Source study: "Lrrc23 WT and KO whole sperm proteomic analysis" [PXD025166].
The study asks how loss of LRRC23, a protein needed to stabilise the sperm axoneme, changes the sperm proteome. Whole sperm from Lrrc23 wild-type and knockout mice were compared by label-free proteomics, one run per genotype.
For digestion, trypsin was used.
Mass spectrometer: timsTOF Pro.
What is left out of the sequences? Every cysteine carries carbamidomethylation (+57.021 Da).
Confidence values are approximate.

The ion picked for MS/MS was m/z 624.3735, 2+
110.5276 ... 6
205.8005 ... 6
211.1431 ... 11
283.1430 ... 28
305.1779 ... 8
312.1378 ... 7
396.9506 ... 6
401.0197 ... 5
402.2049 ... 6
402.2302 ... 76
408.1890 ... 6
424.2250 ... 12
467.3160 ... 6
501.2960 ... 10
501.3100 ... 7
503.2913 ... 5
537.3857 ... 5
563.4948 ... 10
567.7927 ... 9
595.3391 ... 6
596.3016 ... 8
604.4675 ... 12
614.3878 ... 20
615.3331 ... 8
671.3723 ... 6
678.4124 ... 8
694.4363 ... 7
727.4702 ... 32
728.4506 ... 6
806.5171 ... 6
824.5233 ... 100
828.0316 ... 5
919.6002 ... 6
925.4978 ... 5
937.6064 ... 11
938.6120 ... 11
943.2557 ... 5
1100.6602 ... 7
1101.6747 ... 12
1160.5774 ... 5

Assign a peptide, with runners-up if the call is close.
FYLPILVPSAK, 99%

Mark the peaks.
211.14	LP internal
283.14	a2
305.18	y3
402.23	y4
424.23	b3
501.31	y5
614.39	y6
727.47	y7
806.52	y8-H2O
824.52	y8
919.60	y9-H2O
937.61	y9
938.61	y9 13C
1100.66	y10

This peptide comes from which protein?
Glycosyltransferase 8 domain-containing protein 1 (Glt8d1, Q6NSU3), residues 155 to 165.

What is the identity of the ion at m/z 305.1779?
The peak at m/z 305.1779 is assigned to y3, which represents the last 3 residues (SAK), charge 1+.